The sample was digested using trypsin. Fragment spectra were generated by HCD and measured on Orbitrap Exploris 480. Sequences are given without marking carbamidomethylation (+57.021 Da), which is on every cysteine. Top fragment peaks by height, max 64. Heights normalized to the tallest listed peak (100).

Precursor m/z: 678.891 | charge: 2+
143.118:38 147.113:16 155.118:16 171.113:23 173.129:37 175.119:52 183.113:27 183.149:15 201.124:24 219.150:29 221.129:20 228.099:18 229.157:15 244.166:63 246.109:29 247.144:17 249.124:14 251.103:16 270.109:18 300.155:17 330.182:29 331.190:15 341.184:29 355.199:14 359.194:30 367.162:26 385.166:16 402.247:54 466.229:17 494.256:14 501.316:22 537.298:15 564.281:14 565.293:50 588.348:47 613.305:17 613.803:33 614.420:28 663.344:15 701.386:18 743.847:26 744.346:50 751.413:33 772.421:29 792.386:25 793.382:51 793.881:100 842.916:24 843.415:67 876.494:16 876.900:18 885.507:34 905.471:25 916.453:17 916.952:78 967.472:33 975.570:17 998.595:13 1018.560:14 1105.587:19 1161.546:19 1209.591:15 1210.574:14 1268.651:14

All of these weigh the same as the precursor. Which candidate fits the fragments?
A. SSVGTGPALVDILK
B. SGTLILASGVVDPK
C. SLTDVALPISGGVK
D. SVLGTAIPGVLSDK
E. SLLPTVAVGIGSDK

Chosen: B (SGTLILASGVVDPK).

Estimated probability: 99%
Peak annotations: 147.113 -> y1 | 244.166 -> y2 | 701.386 -> y7 | 772.421 -> y8 | 885.507 -> y9 | 246.109 -> b3 | 359.194 -> b4 | 998.595 -> b11 | 228.099 -> b3-H2O | 341.184 -> b4-H2O